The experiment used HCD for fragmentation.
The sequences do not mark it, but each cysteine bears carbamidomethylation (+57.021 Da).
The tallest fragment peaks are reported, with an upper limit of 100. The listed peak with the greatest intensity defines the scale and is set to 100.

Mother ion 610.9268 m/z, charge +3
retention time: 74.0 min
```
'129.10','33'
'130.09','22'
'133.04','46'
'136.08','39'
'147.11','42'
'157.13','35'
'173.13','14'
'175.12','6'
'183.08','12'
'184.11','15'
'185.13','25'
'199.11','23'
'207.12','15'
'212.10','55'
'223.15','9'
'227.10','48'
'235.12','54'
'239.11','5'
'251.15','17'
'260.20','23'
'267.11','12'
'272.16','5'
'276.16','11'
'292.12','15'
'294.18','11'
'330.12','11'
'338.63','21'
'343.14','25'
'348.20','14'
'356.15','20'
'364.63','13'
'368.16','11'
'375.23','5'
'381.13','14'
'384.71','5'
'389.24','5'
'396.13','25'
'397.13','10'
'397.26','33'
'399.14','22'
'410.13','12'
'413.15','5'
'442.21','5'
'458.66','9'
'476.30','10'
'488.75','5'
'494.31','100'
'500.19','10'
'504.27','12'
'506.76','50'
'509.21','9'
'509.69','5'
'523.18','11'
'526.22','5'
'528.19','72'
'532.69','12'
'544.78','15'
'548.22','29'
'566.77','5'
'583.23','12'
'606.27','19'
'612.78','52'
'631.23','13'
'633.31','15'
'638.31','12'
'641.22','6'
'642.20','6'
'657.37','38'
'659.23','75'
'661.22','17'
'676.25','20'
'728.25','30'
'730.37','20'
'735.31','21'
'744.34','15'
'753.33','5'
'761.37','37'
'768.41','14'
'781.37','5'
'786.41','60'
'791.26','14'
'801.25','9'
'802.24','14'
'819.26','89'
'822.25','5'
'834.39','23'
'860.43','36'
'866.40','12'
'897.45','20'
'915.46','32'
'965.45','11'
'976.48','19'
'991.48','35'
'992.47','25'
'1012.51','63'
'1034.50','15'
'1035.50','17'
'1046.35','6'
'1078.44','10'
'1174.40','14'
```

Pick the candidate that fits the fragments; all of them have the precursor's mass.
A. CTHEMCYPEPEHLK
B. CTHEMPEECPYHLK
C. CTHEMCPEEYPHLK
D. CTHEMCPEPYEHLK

Best fit: C
Series b and y, matched ions: 11 for A, 9 for B, 18 for C and 15 for D.

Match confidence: firm
Annotation: 494.31 = y4+, 819.26 = b6+, 659.23 = b5+, 528.19 = b4+, 1012.51 = y8+, 786.41 = y6+, 235.12 = internal PH, 506.76 = y8++, 227.10 = internal PE, 133.04 = a1+, 147.11 = y1+, 136.08 = Imm-Y, 657.37 = y5+, 397.26 = y3+, 129.10 = y1-H2O+, 915.46 = y7+, 199.11 = internal PE-CO, 260.20 = y2+, 130.09 = y1-NH3+, 399.14 = b3+, 356.15 = internal PEE, 897.45 = y7-H2O+, 251.15 = internal HL, 207.12 = internal PH-CO, 1174.40 = b9+, 381.13 = b3-H2O+, 768.41 = y6-H2O+, 791.26 = a6+, 348.20 = internal PHL, 631.23 = a5+, 267.11 = internal HE, 410.13 = b6++, 523.18 = b8++, 330.12 = b5++, 368.16 = internal THE, 500.19 = a4+, 476.30 = y4-H2O+, 801.25 = b6-H2O+, 458.66 = b7++, 223.15 = internal HL-CO, 641.22 = b5-H2O+, 384.71 = y6-H2O++, 239.11 = internal TH